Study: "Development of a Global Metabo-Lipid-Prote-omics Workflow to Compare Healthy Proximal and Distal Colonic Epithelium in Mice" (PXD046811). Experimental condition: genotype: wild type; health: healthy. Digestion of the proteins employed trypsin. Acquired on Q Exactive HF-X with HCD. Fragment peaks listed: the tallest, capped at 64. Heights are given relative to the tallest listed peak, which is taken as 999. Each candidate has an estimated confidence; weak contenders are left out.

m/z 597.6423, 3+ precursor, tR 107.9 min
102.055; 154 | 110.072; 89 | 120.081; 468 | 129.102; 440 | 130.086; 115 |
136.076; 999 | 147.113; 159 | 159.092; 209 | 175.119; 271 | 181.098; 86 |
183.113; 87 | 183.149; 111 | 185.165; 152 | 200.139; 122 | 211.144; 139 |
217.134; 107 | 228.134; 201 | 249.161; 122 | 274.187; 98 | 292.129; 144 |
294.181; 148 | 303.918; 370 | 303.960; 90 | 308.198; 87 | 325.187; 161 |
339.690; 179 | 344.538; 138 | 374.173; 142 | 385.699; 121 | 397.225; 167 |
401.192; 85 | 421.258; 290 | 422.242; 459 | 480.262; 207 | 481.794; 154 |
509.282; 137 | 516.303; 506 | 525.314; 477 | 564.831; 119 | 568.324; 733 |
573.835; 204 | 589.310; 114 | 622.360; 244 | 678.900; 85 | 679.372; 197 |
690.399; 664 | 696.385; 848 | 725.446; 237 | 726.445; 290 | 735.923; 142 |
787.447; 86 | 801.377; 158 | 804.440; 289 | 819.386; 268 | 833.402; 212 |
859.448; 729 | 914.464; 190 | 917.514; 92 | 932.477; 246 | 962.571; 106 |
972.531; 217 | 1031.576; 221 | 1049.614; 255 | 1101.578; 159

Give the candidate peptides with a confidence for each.
EKTSPFELYQFFVR, confident, 99%

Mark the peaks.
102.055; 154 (a1) | 110.072; 89 (?) | 120.081; 468 (immonium F) | 129.102; 440 (?) | 130.086; 115 (?) |
136.076; 999 (immonium Y) | 147.113; 159 (?) | 159.092; 209 (?) | 175.119; 271 (y1) | 181.098; 86 (?) |
183.113; 87 (?) | 183.149; 111 (?) | 185.165; 152 (?) | 200.139; 122 (?) | 211.144; 139 (?) |
217.134; 107 (?) | 228.134; 201 (?) | 249.161; 122 (?) | 274.187; 98 (y2) | 292.129; 144 (?) |
294.181; 148 (?) | 303.918; 370 (?) | 303.960; 90 (?) | 308.198; 87 (?) | 325.187; 161 (?) |
339.690; 179 (?) | 344.538; 138 (?) | 374.173; 142 (internal PFE) | 385.699; 121 (?) | 397.225; 167 (?) |
401.192; 85 (b7-H2O^2+) | 421.258; 290 (y3) | 422.242; 459 (?) | 480.262; 207 (?) | 481.794; 154 (?) |
509.282; 137 (?) | 516.303; 506 (?) | 525.314; 477 (?) | 564.831; 119 (?) | 568.324; 733 (y4) |
573.835; 204 (?) | 589.310; 114 (?) | 622.360; 244 (?) | 678.900; 85 (?) | 679.372; 197 (?) |
690.399; 664 (?) | 696.385; 848 (y5) | 725.446; 237 (?) | 726.445; 290 (?) | 735.923; 142 (?) |
787.447; 86 (?) | 801.377; 158 (b7-H2O) | 804.440; 289 (?) | 819.386; 268 (b7) | 833.402; 212 (?) |
859.448; 729 (y6) | 914.464; 190 (b8-H2O) | 917.514; 92 (?) | 932.477; 246 (b8) | 962.571; 106 (?) |
972.531; 217 (y7) | 1031.576; 221 (?) | 1049.614; 255 (?) | 1101.578; 159 (y8)
Probable co-eluting peptide: SKVGHILNLSPPLNLNPLWFK, charge 4, m/z 597.60; its peaks: y1 = 147.113, y2 = 294.181, y3 = 480.262, b5 = 509.282, y5 = 690.399, y6 = 804.440, y8 = 1031.576, b10 = 1049.614